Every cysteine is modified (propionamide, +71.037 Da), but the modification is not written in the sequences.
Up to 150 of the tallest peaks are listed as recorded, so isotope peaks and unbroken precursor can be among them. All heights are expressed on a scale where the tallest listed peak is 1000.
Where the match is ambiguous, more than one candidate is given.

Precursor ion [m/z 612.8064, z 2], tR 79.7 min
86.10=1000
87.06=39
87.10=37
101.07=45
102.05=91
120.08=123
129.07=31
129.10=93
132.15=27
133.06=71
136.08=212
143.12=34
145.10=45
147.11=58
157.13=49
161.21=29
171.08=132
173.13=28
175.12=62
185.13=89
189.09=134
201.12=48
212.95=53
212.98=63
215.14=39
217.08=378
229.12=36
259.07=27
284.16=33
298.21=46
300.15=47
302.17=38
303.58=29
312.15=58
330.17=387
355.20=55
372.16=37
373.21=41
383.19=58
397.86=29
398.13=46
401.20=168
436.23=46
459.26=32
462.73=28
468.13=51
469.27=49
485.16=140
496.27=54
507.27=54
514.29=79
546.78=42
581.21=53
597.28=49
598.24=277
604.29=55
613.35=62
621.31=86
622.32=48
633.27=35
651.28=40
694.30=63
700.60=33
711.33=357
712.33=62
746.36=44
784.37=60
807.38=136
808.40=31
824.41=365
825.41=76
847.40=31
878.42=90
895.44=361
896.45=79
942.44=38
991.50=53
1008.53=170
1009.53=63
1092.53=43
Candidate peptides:
1. TDLALILSAGDN and a sodium ion in place of a proton (+21.982 Da), position not fixed by the fragments - 0.90
Labelled peaks: 86.10 (immonium L/I) | 330.17 (b3) | 217.08 (b2) | 824.41 (y8) | 895.44 (y9) | 711.33 (y7) | 598.24 (y6) | 1008.53 (y10) | 401.20 (b4) | 485.16 (y5) | 807.38 (y8-NH3) | 189.09 (a2) | 878.42 (y9-NH3) | 185.13 (internal LA) | 896.45 (y9 iso1) | 514.29 (b5) | 825.41 (y8 iso1) | 133.06 (y1) | 694.30 (y7-NH3) | 712.33 (y7 iso1) | 312.15 (b3-H2O) | 383.19 (b4-H2O) | 604.29 (parent-NH3^2) | 496.27 (b5-H2O) | 581.21 (y6-NH3) | 991.50 (y10-NH3) | 468.13 (y5-NH3) | 157.13 (internal LA-CO) | 201.12 (internal LS) | 300.15 (internal DLA) | 298.21 (internal LAL) | 398.13 (y4) | 101.07 (internal AG-CO) | 373.21 (a4) | 87.06 (immonium N) | 302.17 (a3) | 87.10 (immonium L/I iso1) | 229.12 (internal DL) | 129.07 (internal AG) | 173.13 (internal LS-CO)

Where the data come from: Sample: Bos taurus. The study asks why Holstein dairy cows with high milk urea concentrations have lower renal clearance of urea, uric acid and creatinine. It compares renal clearance and the kidney cortex and medulla proteome of 9 high-milk-urea cows with 9 low-milk-urea cows kept on the same diet. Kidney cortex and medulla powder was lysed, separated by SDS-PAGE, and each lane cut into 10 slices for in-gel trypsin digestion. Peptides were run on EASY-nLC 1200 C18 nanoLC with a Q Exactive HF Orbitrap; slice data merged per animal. Sample conditions: strain: German Holstein; material: kidney cortex and medulla; medium: total mixed ration, 15% crude protein. Protease for the digest: trypsin. Data were collected on Q Exactive HF.